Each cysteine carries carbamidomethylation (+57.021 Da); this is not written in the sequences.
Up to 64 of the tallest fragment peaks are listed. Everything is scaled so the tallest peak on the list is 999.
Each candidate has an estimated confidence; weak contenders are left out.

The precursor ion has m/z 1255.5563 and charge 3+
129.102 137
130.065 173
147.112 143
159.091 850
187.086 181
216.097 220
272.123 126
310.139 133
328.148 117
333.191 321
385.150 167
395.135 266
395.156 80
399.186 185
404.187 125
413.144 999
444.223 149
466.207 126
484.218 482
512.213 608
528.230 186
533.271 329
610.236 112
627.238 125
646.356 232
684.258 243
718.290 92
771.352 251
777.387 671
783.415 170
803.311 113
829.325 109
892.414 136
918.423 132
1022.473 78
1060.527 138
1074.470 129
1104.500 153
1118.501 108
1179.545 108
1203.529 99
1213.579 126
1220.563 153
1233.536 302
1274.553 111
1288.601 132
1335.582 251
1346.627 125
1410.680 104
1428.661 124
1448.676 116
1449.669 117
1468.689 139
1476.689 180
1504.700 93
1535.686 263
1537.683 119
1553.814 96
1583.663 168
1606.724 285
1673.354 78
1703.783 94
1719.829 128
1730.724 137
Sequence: [Gln->pyro-Glu]-QDWVDGEPTEAEKDFWELASLDCYNHLAEWK, probability 99%
Mods: cyclisation to pyroglutamate on the N-terminus
Formula: C170H234N40O56S
Precursor error: +1.5 ppm
Explained intensity: 63%
Bonds covered: 19 of 30
Organism: Homo sapiens
Residues the ladder does not order: Q1-W3, P8-D14, W16-E17, Y24-N25, A28-E29
Peak assignments:
129.102 137 y1-H2O
130.065 173 ?
147.112 143 y1
159.091 850 immonium W
187.086 181 ?
216.097 220 ?
272.123 126 int VDG
310.139 133 int EPT-H2O
328.148 117 int EPT
333.191 321 y2
385.150 167 a3
395.135 266 b3-H2O
395.156 80 ?
399.186 185 int PTEA
404.187 125 ?
413.144 999 b3
444.223 149 y3-H2O
466.207 126 ?
484.218 482 a4
512.213 608 b4
528.230 186 int PTEAE
533.271 329 y4
610.236 112 ?
627.238 125 b5
646.356 232 y5
684.258 243 b6
718.290 92 ?
771.352 251 ?
777.387 671 ?
783.415 170 y6
803.311 113 ?
829.325 109 ?
892.414 136 ?
918.423 132 ?
1022.473 78 ?
1060.527 138 y8
1074.470 129 ?
1104.500 153 ?
1118.501 108 ?
1179.545 108 ?
1203.529 99 y9-NH3
1213.579 126 ?
1220.563 153 y9
1233.536 302 ?
1274.553 111 ?
1288.601 132 ?
1335.582 251 y10
1346.627 125 ?
1410.680 104 ?
1428.661 124 ?
1448.676 116 y11
1449.669 117 y11 iso1
1468.689 139 ?
1476.689 180 y24++
1504.700 93 ?
1535.686 263 y12
1537.683 119 ?
1553.814 96 ?
1583.663 168 b14
1606.724 285 y13
1673.354 78 ?
1703.783 94 ?
1719.829 128 y14
1730.724 137 b15

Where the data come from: Taxonomy: Homo sapiens. Recorded for this sample: clinical group: histologically normal; time: fetal; material: heart; extract: basic reversed-phase peptide fractionation; method: basic reversed-phase fractionation, LTQ Orbitrap Elite; fraction: 05. Enzyme: trypsin. Fragmentation used: HCD.